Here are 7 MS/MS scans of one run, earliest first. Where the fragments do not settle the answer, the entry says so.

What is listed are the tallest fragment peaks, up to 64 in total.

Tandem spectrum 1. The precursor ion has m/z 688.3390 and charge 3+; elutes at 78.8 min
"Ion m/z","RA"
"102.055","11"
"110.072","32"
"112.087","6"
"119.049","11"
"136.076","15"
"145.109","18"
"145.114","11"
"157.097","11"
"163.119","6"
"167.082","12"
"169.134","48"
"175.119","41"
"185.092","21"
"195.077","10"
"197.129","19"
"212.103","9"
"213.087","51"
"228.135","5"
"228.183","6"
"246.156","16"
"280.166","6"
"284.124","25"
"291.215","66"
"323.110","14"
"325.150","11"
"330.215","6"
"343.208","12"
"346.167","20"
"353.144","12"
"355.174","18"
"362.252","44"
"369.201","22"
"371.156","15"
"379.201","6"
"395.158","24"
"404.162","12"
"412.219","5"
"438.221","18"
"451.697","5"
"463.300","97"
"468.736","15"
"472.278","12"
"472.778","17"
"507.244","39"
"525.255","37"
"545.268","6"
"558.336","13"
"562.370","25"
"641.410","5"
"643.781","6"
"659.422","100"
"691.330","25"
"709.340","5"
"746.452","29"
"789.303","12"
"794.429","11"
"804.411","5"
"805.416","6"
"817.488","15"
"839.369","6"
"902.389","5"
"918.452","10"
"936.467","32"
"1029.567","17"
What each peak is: y1 +K[iTRAQ4plex] at 291.22 | y2 +A at 362.25 | y3 +T at 463.30 | y4 +V at 562.37 | y5 +P at 659.42 | y5 2+ at 330.22 | y6 +S at 746.45 | y7 +A at 817.49 | y9 +PD at 1029.57 | b2 +[iTRAQ4plex]-SH at 369.20 | b6 2+ at 404.16 | y5-H2O at 641.41 | b3-H2O at 438.22 | b4-H3PO4 at 525.26 | b6-H3PO4 at 709.34 | b6-H2O at 789.30 | b6-H3PO4 2+ at 355.17 | b6-H2O 2+ at 395.16 | b7-H2O at 902.39 | b7-H2O 2+ at 451.70 | b8-H3PO4 at 936.47 | b8-H3PO4 2+ at 468.74 | int. PS-CO at 157.10 | int. PS-H2O at 167.08 | int. PV-CO at 169.13 | int. PS at 185.09 | int. PV at 197.13 | int. NP at 212.10 | int. PD at 213.09 | int. LN at 228.14 | int. PDA at 284.12 | int. PDAS at 371.16 | int. PSLN at 412.22 | Imm-H at 110.07 | cleaved tag at 145.11
Candidate peptides:
1) [iTRAQ4plex]-SHSS[Phospho]PSLNPDASPVTAK[iTRAQ4plex]	low
2) [iTRAQ4plex]-SHS[Phospho]SPSLNPDASPVTAK[iTRAQ4plex]	low

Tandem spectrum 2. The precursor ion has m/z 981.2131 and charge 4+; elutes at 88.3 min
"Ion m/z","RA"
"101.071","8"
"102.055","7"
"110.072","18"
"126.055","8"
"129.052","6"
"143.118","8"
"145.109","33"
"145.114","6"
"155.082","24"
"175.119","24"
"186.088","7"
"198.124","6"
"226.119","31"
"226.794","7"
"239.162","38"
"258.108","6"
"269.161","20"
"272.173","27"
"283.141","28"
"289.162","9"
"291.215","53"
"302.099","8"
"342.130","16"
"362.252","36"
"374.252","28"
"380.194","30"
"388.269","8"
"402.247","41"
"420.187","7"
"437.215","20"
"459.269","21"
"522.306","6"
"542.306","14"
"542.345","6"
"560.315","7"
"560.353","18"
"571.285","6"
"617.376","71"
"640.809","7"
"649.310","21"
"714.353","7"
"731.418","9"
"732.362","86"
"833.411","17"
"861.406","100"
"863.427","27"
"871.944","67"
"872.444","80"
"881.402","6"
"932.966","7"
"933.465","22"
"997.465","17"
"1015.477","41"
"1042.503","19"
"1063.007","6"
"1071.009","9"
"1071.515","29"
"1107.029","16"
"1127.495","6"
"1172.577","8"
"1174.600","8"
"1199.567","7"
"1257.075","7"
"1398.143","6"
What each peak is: y1 +K[iTRAQ4plex] at 291.22 | y2 +A at 362.25 | y4 +PT at 560.35 | y5 +G at 617.38 | y6 +N at 731.42 | y15 2+ at 871.94 | y18 2+ +PED at 1042.50 | y19 2+ +G at 1071.01 | y19 3+ at 714.35 | y22 2+ +GEA at 1199.57 | b2 +[iTRAQ4plex]-SG at 289.16 | b3 +I at 402.25 | b4 +G at 459.27 | b5 +T at 560.32 | b7 +GD at 732.36 | b8 +E at 861.41 | b10 +PG at 1015.48 | y4-H2O at 542.35 | y15-NH3 2+ at 863.43 | b5-H2O at 542.31 | b10-H2O at 997.47 | a3 at 374.25 | a8 at 833.41 | int. PG at 155.08 | int. QG at 186.09 | int. PQ-CO at 198.12 | int. PQ at 226.12 | int. QE at 258.11 | int. GPQ at 283.14 | int. GDE at 302.10 | int. DEP at 342.13 | int. PGPQ at 380.19 | int. PGPQG at 437.22 | int. PSRET at 571.29 | Imm-Q at 101.07 | Imm-E at 102.06 | cleaved tag at 145.11 | y15 2+ 13C at 872.44
Candidate peptides:
1) [iTRAQ4plex]-SGIGTGDEPGPQGLNGEAGPEDPSRETPSQENGPTAK[iTRAQ4plex]	fairly high

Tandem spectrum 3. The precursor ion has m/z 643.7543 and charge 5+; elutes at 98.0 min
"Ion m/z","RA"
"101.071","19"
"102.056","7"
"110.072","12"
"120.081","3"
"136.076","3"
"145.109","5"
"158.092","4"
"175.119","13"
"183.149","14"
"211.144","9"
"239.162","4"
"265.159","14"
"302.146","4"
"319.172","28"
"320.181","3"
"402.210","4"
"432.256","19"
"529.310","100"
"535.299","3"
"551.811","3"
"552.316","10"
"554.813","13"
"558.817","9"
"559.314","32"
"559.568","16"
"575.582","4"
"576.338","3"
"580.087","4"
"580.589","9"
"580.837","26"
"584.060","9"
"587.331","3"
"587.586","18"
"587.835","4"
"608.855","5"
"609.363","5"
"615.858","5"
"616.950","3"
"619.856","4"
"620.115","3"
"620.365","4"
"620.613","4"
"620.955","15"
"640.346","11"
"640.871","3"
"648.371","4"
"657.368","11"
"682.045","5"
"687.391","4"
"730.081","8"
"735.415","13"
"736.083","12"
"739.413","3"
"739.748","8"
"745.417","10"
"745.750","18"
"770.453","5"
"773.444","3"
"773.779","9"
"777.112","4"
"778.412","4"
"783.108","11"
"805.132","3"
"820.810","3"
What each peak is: y1 +R at 175.12 | y3 +GS at 319.17 | y4 +L at 432.26 | y5 +P at 529.31 | y5 2+ at 265.16 | y6 +Q at 657.37 | y7 +L at 770.45 | y1-NH3 at 158.09 | y3-NH3 at 302.15 | y6-H2O 2+ at 320.18 | b3-H3PO4 at 402.21 | p-NH3 5+ at 640.35 | Imm-Q at 101.07 | Imm-E at 102.06 | cleaved tag at 145.11
Candidate peptides:
1) [iTRAQ4plex]-TSS[Phospho]SETEEK[iTRAQ4plex]K[iTRAQ4plex]TEK[iTRAQ4plex]PLILQPLGSR	very low
2) [iTRAQ4plex]-TSSSETEEK[iTRAQ4plex]K[iTRAQ4plex]T[Phospho]EK[iTRAQ4plex]PLILQPLGSR	very low
3) [iTRAQ4plex]-TSSSET[Phospho]EEK[iTRAQ4plex]K[iTRAQ4plex]TEK[iTRAQ4plex]PLILQPLGSR	very low
4) [iTRAQ4plex]-TSSS[Phospho]ETEEK[iTRAQ4plex]K[iTRAQ4plex]TEK[iTRAQ4plex]PLILQPLGSR	very low

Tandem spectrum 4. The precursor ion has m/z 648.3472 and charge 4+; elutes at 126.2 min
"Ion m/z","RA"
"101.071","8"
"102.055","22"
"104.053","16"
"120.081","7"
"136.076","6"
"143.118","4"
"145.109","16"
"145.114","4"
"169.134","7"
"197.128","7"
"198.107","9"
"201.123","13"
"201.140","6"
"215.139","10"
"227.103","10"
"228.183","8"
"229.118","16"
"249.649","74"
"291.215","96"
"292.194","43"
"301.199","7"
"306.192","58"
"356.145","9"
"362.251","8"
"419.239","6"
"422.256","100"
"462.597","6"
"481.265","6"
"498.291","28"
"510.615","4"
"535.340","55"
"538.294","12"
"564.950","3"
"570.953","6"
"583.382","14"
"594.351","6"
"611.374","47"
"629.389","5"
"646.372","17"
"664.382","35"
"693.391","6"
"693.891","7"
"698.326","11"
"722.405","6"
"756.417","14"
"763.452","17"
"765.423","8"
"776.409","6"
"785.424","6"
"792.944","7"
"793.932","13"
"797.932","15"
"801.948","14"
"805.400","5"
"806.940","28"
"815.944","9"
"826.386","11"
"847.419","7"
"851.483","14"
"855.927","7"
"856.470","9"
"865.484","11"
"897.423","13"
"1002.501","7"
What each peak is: y1 +K[iTRAQ4plex] at 291.22 | y2 +M at 422.26 | y3 +L at 535.34 | y4 +E at 664.38 | y5 +V at 763.45 | b2 2+ +[iTRAQ4plex]-RQ at 215.14 | y4-H2O at 646.37 | b3-H3PO4 at 498.29 | b3-H3PO4 2+ at 249.65 | b4-H3PO4 at 611.37 | b4-H3PO4 2+ at 306.19 | b6-H3PO4 2+ at 419.24 | b9-H3PO4 2+ at 693.39 | b11-H3PO4 2+ at 765.42 | b11-H2O 2+ at 805.40 | b12-H3PO4 2+ at 815.94 | b12-H2O 2+ at 855.93 | b13-H3PO4 2+ at 865.48 | int. TV at 201.12 | int. PE at 227.10 | int. VE at 229.12 | int. PEE at 356.15 | Imm-Q at 101.07 | Imm-E at 102.06 | Imm-M at 104.05 | Imm-F at 120.08 | cleaved tag at 145.11 | b9-H3PO4 2+ 13C at 693.89
Candidate peptides:
1) [iTRAQ4plex]-RQS[Phospho]IPEEFK[iTRAQ4plex]GSTVVELMK[iTRAQ4plex]	high

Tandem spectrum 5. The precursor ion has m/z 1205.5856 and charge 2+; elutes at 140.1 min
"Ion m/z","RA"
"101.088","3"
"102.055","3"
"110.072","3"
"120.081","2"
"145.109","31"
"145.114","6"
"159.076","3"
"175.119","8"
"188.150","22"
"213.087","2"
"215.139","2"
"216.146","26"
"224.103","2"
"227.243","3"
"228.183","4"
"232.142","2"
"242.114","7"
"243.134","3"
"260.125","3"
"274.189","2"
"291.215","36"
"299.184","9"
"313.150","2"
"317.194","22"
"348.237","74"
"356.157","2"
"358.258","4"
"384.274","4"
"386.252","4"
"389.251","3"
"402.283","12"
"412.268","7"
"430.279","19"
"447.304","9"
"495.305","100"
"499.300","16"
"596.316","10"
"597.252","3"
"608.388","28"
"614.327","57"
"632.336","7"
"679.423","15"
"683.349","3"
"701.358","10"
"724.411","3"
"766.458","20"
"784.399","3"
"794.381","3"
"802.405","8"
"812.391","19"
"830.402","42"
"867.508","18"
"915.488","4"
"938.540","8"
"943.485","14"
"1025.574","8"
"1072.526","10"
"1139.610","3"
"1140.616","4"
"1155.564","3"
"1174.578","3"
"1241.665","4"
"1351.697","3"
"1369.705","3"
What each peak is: y1 +K[iTRAQ4plex] at 291.22 | y2 +G at 348.24 | y3 +F at 495.31 | y4 +I at 608.39 | y5 +A at 679.42 | y6 +S at 766.46 | y7 +T at 867.51 | y8 +A at 938.54 | y9 +S at 1025.57 | y10 +N at 1139.61 | y12 +ET at 1369.71 | b1 +[iTRAQ4plex]-A at 216.15 | b2 +T at 317.19 | b3 +L at 430.28 | b5 +SD at 632.34 | y1-NH3 at 274.19 | y12-H2O at 1351.70 | b2-H2O at 299.18 | b3-H2O at 412.27 | b4-H2O at 499.30 | b5-H2O at 614.33 | b6-H3PO4 at 701.36 | b7-H3PO4 at 830.40 | b8-H3PO4 at 943.49 | b9-H3PO4 at 1072.53 | a1 at 188.15 | a3 at 402.28 | int. SA at 159.08 | int. TL at 215.14 | int. SAT-H2O at 242.11 | int. EI at 243.13 | int. SAT at 260.13 | Imm-E at 102.06 | Imm-F at 120.08 | cleaved tag at 145.11 | y10 13C at 1140.62
Candidate peptides:
1) [iTRAQ4plex]-ATLSDS[Phospho]EIETNSATSAIFGK[iTRAQ4plex]	fairly high
2) [iTRAQ4plex]-ATLS[Phospho]DSEIETNSATSAIFGK[iTRAQ4plex]	very low

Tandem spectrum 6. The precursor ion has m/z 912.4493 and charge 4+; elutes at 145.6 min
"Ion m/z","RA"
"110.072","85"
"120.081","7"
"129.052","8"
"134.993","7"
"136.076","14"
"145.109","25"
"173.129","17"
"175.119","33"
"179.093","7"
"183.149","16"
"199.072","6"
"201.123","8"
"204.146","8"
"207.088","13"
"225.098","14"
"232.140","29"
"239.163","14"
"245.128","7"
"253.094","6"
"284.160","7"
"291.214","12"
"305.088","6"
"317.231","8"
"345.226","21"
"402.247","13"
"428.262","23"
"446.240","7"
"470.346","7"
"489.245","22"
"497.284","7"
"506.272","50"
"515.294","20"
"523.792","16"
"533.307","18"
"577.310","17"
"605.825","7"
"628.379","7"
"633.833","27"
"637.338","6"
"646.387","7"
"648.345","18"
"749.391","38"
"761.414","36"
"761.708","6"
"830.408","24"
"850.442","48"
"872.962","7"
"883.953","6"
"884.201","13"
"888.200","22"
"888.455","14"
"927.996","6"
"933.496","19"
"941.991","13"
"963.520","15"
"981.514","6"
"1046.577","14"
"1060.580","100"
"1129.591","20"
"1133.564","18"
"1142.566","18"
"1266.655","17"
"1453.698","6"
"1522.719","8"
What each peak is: y1 +R at 175.12 | y4 +PFS at 506.27 | y5 +A at 577.31 | y6 +A at 648.35 | y7 +T at 749.39 | y8 +T at 850.44 | y9 +L at 963.52 | y10 +P at 1060.58 | b1 +[iTRAQ4plex]-S at 232.14 | b2 +L at 345.23 | b4 +TS at 533.31 | b5 +L at 646.39 | b6 +D at 761.41 | b8 +TA at 933.50 | b9 +L at 1046.58 | b15 2+ at 872.96 | b20 3+ at 761.71 | y2-NH3 at 245.13 | y4-NH3 at 489.25 | y11-H3PO4 at 1129.59 | y12-H3PO4 at 1266.66 | y12-H3PO4 2+ at 633.83 | b3-H2O at 428.26 | b4-H2O at 515.29 | b5-H2O at 628.38 | b20-NH3 2+ at 1133.56 | a1 at 204.15 | a2 at 317.23 | int. SL-CO at 173.13 | int. SL at 201.12 | int. HS-H2O at 207.09 | int. HS at 225.10 | int. DH at 253.09 | Imm-H at 110.07 | Imm-F at 120.08 | cleaved tag at 145.11
Candidate peptides:
1) [iTRAQ4plex]-SLTSLDTALAELRDNHSQADHS[Phospho]PLTTAAPFSR	high

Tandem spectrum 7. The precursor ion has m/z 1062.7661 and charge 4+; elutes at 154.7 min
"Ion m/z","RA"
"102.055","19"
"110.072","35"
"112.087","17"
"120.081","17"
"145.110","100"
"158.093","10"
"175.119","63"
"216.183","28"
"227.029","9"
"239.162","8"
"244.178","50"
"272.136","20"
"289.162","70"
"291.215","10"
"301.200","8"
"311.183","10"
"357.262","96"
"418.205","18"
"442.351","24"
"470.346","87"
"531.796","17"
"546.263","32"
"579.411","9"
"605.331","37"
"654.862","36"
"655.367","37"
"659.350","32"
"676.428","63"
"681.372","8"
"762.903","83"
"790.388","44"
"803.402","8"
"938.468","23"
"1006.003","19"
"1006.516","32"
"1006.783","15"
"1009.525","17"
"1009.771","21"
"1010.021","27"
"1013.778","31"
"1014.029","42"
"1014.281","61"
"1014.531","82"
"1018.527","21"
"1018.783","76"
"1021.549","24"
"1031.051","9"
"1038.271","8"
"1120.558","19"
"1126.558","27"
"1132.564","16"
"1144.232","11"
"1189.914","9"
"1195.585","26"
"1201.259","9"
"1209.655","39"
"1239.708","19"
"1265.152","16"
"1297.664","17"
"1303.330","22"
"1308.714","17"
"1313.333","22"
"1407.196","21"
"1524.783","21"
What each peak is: y1 +R at 175.12 | y2 +N at 289.16 | y3 +E at 418.21 | y4 +Q at 546.26 | y5 +L at 659.35 | y6 +M at 790.39 | y7 2+ +K[iTRAQ4plex] at 531.80 | y8 +F at 1209.66 | y8 2+ at 605.33 | y9 +V at 1308.71 | y9 2+ at 654.86 | y11 2+ +SE at 762.90 | y15 2+ at 1006.00 | y22 2+ at 1407.20 | y22 3+ at 938.47 | b1 +[iTRAQ4plex]-V at 244.18 | b2 +L at 357.26 | b3 +L at 470.35 | y1-NH3 at 158.09 | y2-NH3 at 272.14 | b5-H3PO4 at 676.43 | a1 at 216.18 | a3 at 442.35 | p-H3PO4 4+ at 1038.27 | int. PGR at 311.18 | Imm-E at 102.06 | Imm-H at 110.07 | Imm-R-NH3 at 112.09 | Imm-F at 120.08 | cleaved tag at 145.11 | y9 2+ 13C at 655.37
Candidate peptides:
1) [iTRAQ4plex]-VLLHS[Phospho]PGRPSS[Phospho]PRFSSLDLEEDSEVFK[iTRAQ4plex]MLQENR	medium
2) [iTRAQ4plex]-VLLHS[Phospho]PGRPS[Phospho]SPRFSSLDLEEDSEVFK[iTRAQ4plex]MLQENR	very low
3) [iTRAQ4plex]-VLLHS[Phospho]PGRPSSPRFS[Phospho]SLDLEEDSEVFK[iTRAQ4plex]MLQENR	very low
4) [iTRAQ4plex]-VLLHS[Phospho]PGRPSSPRFSS[Phospho]LDLEEDSEVFK[iTRAQ4plex]MLQENR	very low

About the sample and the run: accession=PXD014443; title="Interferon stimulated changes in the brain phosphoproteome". The sample originates from Mus musculus. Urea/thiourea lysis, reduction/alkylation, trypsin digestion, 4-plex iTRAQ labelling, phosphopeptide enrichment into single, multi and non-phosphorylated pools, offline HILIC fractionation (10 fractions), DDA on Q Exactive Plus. Sample conditions: material: primary astrocytes; extract: singly phosphorylated peptides; fraction: 2. The peptides come from proteins digested with trypsin.